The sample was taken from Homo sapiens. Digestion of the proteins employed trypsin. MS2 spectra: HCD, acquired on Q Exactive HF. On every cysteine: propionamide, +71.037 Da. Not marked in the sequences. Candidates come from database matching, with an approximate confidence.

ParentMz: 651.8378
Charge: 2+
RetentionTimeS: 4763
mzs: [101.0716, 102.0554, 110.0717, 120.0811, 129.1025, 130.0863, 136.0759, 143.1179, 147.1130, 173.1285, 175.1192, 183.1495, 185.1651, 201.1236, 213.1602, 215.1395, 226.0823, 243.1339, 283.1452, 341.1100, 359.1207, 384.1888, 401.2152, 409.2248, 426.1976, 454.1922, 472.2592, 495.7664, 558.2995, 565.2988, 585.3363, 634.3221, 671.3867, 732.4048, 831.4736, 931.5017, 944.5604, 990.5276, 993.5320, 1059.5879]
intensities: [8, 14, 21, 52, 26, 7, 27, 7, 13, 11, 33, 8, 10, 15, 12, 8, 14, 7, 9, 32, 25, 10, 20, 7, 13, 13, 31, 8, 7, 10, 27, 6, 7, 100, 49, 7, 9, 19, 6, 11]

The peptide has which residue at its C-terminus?
Arginine (R).

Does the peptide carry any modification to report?
None.

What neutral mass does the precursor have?
Using (m/z − 1.00728) × 2, the mass is 1301.661 Da.

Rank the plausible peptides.
ENDLVFLAPER
P(correct): 0.99

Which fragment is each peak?
mz,ion
102.06,a(1)
120.08,imm. F
175.12,y(1)
185.17,LV-CO internal
213.16,LV internal
226.08,b(2)-H2O
341.11,b(3)-H2O
359.12,b(3)
384.19,y(3)-NH3
401.22,y(3)
454.19,b(4)-H2O
585.34,y(5)
732.40,y(6)
831.47,y(7)
944.56,y(8)
1059.59,y(9)

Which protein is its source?
Probable helicase senataxin (SETX, Q7Z333), residues 1807 to 1817.

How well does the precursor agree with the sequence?
Compared with the calculated m/z (651.8381), the error amounts to -0.4 ppm.

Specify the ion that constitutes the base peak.
That's y(6) at m/z 732.4048, in other words the last 6 residues (FLAPER), charge 1+.

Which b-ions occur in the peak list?
b3.